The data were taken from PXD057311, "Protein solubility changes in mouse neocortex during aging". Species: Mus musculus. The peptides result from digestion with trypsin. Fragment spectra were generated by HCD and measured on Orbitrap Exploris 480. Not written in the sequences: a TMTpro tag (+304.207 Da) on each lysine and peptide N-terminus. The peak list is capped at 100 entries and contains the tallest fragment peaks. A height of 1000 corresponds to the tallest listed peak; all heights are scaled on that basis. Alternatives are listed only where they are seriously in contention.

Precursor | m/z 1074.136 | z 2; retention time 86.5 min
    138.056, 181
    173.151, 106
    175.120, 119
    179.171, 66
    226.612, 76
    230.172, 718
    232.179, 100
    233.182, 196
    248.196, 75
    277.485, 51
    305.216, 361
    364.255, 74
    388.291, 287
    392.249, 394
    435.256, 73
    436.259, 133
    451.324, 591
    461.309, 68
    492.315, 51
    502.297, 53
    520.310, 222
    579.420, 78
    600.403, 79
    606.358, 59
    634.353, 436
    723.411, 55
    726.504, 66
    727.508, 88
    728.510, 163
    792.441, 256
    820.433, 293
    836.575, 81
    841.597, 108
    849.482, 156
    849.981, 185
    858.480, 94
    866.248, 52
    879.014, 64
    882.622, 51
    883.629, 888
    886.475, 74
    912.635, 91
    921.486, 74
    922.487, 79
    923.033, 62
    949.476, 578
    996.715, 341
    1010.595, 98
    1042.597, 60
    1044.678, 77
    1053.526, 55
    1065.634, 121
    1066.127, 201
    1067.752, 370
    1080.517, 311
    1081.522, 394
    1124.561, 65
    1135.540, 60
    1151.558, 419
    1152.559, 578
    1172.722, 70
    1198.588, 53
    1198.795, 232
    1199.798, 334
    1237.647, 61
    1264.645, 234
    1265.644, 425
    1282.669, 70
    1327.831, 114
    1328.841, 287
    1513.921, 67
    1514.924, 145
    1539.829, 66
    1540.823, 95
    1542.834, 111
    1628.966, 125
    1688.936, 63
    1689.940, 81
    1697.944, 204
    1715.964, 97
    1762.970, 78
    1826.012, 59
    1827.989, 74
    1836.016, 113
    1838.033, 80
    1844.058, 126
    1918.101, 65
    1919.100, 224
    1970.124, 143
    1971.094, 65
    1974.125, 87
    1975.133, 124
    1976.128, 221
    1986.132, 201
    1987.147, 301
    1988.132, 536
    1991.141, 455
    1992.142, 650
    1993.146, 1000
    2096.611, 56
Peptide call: SQNWEMAIKK
Est. probability: 99%
Other contenders: none close
Elemental formula: C78[13C]21H162N18[15N]6O25S; Intensity explained: 41%; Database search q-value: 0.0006; From protein: Peptidyl-prolyl cis-trans isomerase D (Ppid, Q9CR16); Measured neutral mass: 2146.257 Da
What each peak is: 305.216: tag ion | 364.255: a1 | 392.249: b1 | 451.324: y1 | 492.315: a2 | 502.297: b2-H2O | 520.310: b2 | 606.358: a3 | 634.353: b3 | 792.441: a4 | 820.433: b4 | 883.629: y2 | 921.486: a5 | 922.487: a5 M+1 | 949.476: b5 | 996.715: y3 | 1067.752: y4 | 1080.517: b6 | 1081.522: b6 M+1 | 1151.558: b7 | 1152.559: b7 M+1 | 1198.795: y5 | 1199.798: y5 M+1 | 1264.645: b8 | 1327.831: y6 | 1513.921: y7